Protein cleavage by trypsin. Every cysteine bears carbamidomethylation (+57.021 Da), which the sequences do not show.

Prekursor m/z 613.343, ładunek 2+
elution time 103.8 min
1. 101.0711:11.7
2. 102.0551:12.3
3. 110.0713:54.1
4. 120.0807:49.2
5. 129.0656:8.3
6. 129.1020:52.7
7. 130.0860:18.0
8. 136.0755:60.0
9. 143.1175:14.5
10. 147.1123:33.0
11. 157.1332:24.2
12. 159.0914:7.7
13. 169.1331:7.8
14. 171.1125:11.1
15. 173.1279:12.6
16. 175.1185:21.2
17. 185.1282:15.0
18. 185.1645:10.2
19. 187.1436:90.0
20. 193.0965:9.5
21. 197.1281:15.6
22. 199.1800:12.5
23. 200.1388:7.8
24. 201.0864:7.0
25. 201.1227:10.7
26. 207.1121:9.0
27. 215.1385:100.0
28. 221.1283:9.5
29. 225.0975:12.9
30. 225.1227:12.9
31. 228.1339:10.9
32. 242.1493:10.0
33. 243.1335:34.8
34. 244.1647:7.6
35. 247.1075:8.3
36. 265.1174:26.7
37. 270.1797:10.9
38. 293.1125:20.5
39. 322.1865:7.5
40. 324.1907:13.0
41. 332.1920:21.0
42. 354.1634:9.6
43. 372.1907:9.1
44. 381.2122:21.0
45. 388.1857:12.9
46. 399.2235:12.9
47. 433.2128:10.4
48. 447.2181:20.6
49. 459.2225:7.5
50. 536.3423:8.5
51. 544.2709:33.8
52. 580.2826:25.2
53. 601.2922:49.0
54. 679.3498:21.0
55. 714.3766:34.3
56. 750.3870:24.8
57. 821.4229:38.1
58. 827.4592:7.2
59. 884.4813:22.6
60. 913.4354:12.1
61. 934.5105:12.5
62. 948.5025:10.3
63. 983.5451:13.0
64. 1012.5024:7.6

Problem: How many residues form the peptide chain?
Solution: 13 residues in total.

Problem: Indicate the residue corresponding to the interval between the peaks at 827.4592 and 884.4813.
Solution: The gap equals 57.0221 and corresponds to glycine (G), which has a residue mass of 57.0215.

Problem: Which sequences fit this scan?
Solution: {"EIVGLLGPN(+0.98)GAGK": "confident, 98%"}

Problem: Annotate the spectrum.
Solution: {"147.1123": "y1+", "332.1920": "y4+", "447.2181": "y5+", "544.2709": "y6+", "601.2922": "y7+", "714.3766": "y8+", "827.4592": "y9+", "884.4813": "y10+", "983.5451": "y11+", "243.1335": "b2+", "399.2235": "b4+", "129.1020": "y1-H2O+", "130.0860": "y1-NH3+", "225.1227": "b2-H2O+", "324.1907": "b3-H2O+", "381.2122": "b4-H2O+", "102.0551": "a1+", "215.1385": "a2+", "270.1797": "internal-IVG"}

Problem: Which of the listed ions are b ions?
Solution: b2 and b4.

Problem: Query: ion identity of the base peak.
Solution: m/z 215.1385 = a2+; the first 2 residues (EI), charge 1+, minus CO.

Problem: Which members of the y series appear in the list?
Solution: y1, y4, y5, y6, y7, y8, y9, y10 and y11.